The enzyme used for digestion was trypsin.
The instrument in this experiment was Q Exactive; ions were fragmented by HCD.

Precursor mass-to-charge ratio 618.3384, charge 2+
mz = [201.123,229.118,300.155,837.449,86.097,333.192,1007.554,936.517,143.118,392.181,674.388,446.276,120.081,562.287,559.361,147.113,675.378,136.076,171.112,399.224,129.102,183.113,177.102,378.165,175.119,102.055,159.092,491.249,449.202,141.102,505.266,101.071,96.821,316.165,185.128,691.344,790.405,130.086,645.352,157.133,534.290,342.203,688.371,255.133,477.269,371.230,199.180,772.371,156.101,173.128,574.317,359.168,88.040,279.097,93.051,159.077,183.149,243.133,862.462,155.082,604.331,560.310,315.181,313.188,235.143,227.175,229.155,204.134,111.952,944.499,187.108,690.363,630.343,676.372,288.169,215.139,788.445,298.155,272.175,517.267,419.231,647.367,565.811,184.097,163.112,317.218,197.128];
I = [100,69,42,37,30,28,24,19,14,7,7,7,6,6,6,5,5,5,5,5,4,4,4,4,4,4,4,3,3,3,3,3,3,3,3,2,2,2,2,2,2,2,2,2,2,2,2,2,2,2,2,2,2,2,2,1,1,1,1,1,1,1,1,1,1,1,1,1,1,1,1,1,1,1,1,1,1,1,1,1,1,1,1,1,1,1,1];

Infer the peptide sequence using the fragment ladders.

Converting the precursor at m/z 618.3384 (2+) to neutral mass gives 1234.662 Da.

y series, read from the C-terminus, starting from water plus a proton (19.018):
y1 147.113: +128.095 = K
y2 333.192: +186.079 = W
y3 446.276: +113.084 = L/I
y4 559.361: +113.085 = L/I
y5 674.388: +115.027 = D
y6 837.449: +163.061 = Y
y7 936.517: +99.068 = V
y8 1007.554: +71.037 = A
End of the y ladder to MH+: 228.12 = tentatively D + L/I, or E + V, order unknown

For the b series, read from the N-terminus and start from a proton (1.007):
b2 229.118: +228.111 = tentatively D + L/I, or E + V, or M + P, order unknown
b3 300.155: +71.037 = A
b4 399.224: +99.069 = V
b5 562.287: +163.063 = Y
b7 790.405: +228.118 = tentatively D + L/I, or E + V, order unknown
The gap from the last b ion to the whole peptide (MH+, less water) is 427.25, which corresponds to residues not identified by this step

What the steps support is {228.111}AVYDLLWK; they leave the rest open. Mass does not tell L from I, so L stands for either.

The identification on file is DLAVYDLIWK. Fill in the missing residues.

228.111 = DL (calculated 228.111)
Peptide mass: 1234.660 Da (calculated).

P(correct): 0.99
Peak assignments:
ion	m/z
y1+	147.113
y2+	333.192
y3+	446.276
y4+	559.361
y5+	674.388
y6+	837.449
y6++	419.231
y7+	936.517
y8+	1007.554
b2+	229.118
b3+	300.155
b4+	399.224
b5+	562.287
b7+	790.405
y1-H2O+	129.102
y1-NH3+	130.086
y2-H2O+	315.181
y2-NH3+	316.165
a1+	88.040
a2+	201.123
a4+	371.230
a5+	534.290
int. AV-CO	143.118
int. LA-CO	157.133
int. AV	171.112
int. LA	185.128
int. LI-CO	199.180
int. LI	227.175
int. YD	279.097
int. DLI	342.203
int. VYD	378.165
int. YDL	392.181
int. AVYD	449.202
int. VYDL	491.249
int. YDLI	505.266
imm L/I	86.097
imm Y	136.076
imm W	159.092